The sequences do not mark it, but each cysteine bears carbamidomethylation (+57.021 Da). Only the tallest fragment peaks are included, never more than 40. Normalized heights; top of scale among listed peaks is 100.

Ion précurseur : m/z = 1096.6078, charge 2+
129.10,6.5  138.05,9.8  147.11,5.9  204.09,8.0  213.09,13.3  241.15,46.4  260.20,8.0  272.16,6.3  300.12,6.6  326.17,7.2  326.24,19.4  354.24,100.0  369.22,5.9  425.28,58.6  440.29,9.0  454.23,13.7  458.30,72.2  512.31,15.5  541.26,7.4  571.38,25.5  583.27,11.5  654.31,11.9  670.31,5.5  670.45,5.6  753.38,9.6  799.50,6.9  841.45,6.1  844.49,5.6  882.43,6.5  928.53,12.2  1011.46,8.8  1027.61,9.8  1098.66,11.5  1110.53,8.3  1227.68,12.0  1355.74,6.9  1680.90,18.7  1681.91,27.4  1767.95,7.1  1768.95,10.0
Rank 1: [Formyl]-VLLASPDLQEAVEEVLPTLK (prob. 90%)
Calculated mass: 2191.1988 Da | Error: +1.0 ppm | Cleavages seen: 14 of 19 | Organism: Mus musculus | Precursor neutral mass: 2191.201 Da
Peak annotations: 147.11: y1; 260.20: y2; 458.30: y4; 571.38: y5; 670.45: y6; 799.50: y7; 928.53: y8; 1027.61: y9; 1227.68: y11; 1355.74: y12; 1680.90: y15; 241.15: b2; 354.24: b3; 425.28: b4; 512.31: b5; 129.10: y1-H2O; 440.29: y4-H2O; 326.24: a3; 213.09: int PD; 272.16: int LAS; 300.12: int SPD; 326.17: int PDL; 454.23: int PDLQ; 583.27: int PDLQE; 654.31: int PDLQEA; 1681.91: y15 isotope

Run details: Species of origin: Mus musculus. The sample: genotype: wild type; material: kidney; extract: integral membrane fraction (carbonate-extracted); time: adult. Enzymatic digestion was performed using trypsin.